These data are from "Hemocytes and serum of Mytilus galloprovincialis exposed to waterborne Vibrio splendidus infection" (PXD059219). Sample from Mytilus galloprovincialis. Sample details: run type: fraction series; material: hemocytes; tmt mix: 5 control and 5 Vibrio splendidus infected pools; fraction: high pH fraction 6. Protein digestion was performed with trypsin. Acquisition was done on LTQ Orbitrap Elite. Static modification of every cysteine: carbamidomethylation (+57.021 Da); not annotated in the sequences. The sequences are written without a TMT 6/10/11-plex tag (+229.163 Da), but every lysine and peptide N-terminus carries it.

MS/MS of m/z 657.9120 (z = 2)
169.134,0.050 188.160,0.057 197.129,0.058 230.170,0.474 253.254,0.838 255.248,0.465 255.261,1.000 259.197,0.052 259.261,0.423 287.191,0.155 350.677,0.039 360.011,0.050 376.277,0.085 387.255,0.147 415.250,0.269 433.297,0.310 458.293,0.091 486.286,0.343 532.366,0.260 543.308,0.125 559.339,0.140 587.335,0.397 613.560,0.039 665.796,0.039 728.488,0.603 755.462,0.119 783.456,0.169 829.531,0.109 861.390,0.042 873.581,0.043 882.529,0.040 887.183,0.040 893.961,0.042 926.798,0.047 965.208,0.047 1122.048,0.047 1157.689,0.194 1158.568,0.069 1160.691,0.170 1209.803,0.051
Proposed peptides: {"GQATPVVGK": "near certain"}
Modifications: only the fixed ones | Formula: C53[13C]8H105N13[15N]2O16 | Theoretical neutral mass: 1313.8073 Da | Precursor error: +1.6 ppm | Matched intensity: 49% | Bonds covered: 7 of 8 | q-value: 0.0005 | From protein: Translation initiation factor 4E (MGAL_10B077300, A0A8B6BYL3) | Species: Mytilus galloprovincialis
Ion assignments: {"728.488": "y5", "230.170": "cleaved tag", "587.335": "b4", "486.286": "b3", "433.297": "y2", "415.250": "b2", "532.366": "y3", "783.456": "b6", "287.191": "b1", "387.255": "a2", "559.339": "a4", "755.462": "a6", "829.531": "y6", "458.293": "a3", "376.277": "y1", "259.197": "a1", "882.529": "b7"}